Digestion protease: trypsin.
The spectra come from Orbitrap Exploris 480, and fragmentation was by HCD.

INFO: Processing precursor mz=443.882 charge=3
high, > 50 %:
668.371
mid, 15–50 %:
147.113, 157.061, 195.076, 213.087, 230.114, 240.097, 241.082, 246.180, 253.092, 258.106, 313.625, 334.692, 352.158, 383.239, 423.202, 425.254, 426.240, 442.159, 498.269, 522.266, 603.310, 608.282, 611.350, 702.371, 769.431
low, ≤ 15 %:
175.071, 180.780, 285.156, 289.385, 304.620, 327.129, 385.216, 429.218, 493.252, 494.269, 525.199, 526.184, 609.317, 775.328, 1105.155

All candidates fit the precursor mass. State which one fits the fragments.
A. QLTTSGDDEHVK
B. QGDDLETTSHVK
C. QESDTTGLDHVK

Result: C, QESDTTGLDHVK.

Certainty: firm
Fragment matches: {"147.11": "y1", "230.11": "a2", "240.10": "b2-H2O", "241.08": "b2-NH3", "246.18": "y2", "253.09": "internal DH", "258.11": "b2", "327.13": "b3-H2O", "334.69": "y6^2", "383.24": "y3", "385.22": "y7^2", "423.20": "internal GLDH", "442.16": "b4-H2O", "493.25": "y9^2", "498.27": "y4", "611.35": "y5", "668.37": "y6", "769.43": "y7"}